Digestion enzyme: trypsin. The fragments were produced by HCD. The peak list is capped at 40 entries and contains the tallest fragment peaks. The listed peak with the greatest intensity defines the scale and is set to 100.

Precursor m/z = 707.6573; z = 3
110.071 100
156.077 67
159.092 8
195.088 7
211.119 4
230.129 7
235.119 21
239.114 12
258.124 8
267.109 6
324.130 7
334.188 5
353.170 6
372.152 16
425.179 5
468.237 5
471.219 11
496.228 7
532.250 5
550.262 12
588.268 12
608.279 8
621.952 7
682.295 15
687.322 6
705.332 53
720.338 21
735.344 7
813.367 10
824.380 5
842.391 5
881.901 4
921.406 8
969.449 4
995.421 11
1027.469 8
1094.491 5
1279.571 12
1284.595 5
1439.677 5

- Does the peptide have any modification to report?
  None.

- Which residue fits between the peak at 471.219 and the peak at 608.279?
  A residue mass of 137.059, that of histidine (H), matches the observed gap of 137.060.

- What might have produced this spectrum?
  WATHGEPSEVNAHPHVSEH
Confidence in the match: confident, 99%

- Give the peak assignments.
  110.07 [H immonium] | 156.08 [y1+] | 705.33 [y6+] | 235.12 [internal HP] | 720.34 [y13++] | 372.15 [y3+] | 682.30 [b6+] | 550.26 [internal PHVSE] | 1279.57 [b12+] | 588.27 [y16+++] | 239.11 [internal TH] | 995.42 [b9+] | 471.22 [y4+] | 813.37 [y15++] | 608.28 [y5+] | 1027.47 [y9+] | 258.12 [b2+] | 159.09 [W immonium] | 496.23 [b4+] | 324.13 [internal HGE] | 621.95 [y17+++] | 230.13 [a2+] | 195.09 [internal HG] | 687.32 [y6-H2O+] | 267.11 [y2-H2O+] | 353.17 [y6++] | 842.39 [y7+] | 1094.49 [b10+] | 334.19 [internal PHV] | 824.38 [y7-H2O+] | 425.18 [internal THGE] | 1439.68 [y13+] | 468.24 [a4+] | 211.12 [internal TH-CO] | 881.90 [y16++]